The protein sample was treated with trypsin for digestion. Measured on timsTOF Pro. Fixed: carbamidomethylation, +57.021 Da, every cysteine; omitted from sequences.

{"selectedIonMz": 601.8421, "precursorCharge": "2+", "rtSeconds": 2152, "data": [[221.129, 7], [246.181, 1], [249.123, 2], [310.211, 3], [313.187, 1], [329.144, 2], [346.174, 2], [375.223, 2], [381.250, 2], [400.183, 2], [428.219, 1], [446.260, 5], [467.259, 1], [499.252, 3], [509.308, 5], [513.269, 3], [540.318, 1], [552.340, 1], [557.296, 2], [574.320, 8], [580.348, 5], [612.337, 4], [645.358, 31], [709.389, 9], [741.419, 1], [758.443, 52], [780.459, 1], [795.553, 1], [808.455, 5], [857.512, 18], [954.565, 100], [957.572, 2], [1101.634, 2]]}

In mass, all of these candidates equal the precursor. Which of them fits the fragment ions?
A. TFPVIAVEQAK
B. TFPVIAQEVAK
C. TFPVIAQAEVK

Option C.

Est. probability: 99%
Peak identities: 954.565 (y9), 758.443 (y7), 645.358 (y6), 857.512 (y8), 574.320 (y5), 221.129 (a2), 446.260 (y4), 580.348 (internal PVIAQA), 509.308 (internal PVIAQ), 310.211 (internal PVI), 400.183 (internal AQAE), 557.296 (y5-NH3), 381.250 (internal PVIA), 329.144 (internal QAE), 1101.634 (y10), 346.174 (b3), 249.123 (b2), 375.223 (y3), 313.187 (internal IAQ), 246.181 (y2), 741.419 (y7-NH3), 540.318 (b5-H2O)